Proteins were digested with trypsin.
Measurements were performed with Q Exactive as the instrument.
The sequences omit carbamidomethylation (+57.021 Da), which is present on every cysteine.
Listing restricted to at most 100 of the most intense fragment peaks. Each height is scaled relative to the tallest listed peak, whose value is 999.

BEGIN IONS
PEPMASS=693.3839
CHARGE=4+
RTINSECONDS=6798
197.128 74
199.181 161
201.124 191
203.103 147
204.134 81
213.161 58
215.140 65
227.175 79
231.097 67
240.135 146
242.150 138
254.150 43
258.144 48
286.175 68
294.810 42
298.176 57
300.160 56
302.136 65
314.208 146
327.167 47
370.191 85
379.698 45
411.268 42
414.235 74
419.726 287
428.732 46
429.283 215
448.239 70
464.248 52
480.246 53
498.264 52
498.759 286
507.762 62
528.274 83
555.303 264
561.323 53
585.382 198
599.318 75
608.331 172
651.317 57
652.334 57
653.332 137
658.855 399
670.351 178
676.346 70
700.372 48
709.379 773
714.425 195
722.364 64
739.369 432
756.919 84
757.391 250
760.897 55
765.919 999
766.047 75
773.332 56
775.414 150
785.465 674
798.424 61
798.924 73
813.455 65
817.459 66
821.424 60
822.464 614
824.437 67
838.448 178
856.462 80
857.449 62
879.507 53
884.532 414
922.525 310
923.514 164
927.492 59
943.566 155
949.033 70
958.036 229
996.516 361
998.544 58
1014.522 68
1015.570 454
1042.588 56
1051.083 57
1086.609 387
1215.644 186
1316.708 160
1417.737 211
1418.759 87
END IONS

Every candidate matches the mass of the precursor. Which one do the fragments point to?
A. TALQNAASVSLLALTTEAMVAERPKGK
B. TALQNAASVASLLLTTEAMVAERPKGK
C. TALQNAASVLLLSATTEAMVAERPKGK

It's B: TALQNAASVASLLLTTEAMVAERPKGK.

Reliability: secure, 99%
Matched peaks: y2 204.134 | y4 429.283 | y5 585.382 | y6 714.425 | y7 785.465 | y8 884.532 | y9 1015.570 | y10 1086.609 | y11 1215.644 | y11²⁺ 608.331 | y12 1316.708 | y12²⁺ 658.855 | y13 1417.737 | y13²⁺ 709.379 | y14²⁺ 765.919 | y15²⁺ 822.464 | y17²⁺ 922.525 | y18²⁺ 958.036 | y20²⁺ 1051.083 | b3 286.175 | b4 414.235 | b5 528.274 | b6 599.318 | b7 670.351 | b8 757.391 | b9 856.462 | b10 927.492 | b11 1014.522 | y4-H2O 411.268 | y9-NH3 998.544 | y13-H2O²⁺ 700.372 | y14-H2O²⁺ 756.919 | y15-H2O²⁺ 813.455 | y18-H2O²⁺ 949.033 | y20-NH3²⁺ 1042.588 | b7-H2O 652.334 | b7-NH3 653.332 | b8-H2O 739.369 | b9-H2O 838.448 | b11-H2O 996.516 | int(LT-H2O) 197.128 | int(LL-CO) 199.181 | int(SL) 201.124 | int(TT) 203.103 | int(LT) 215.140 | int(LL) 227.175 | int(TE) 231.097 | int(ASV-H2O) 240.135 | int(LQ) 242.150 | int(ASV) 258.144 | int(TEA) 302.136 | int(SLL) 314.208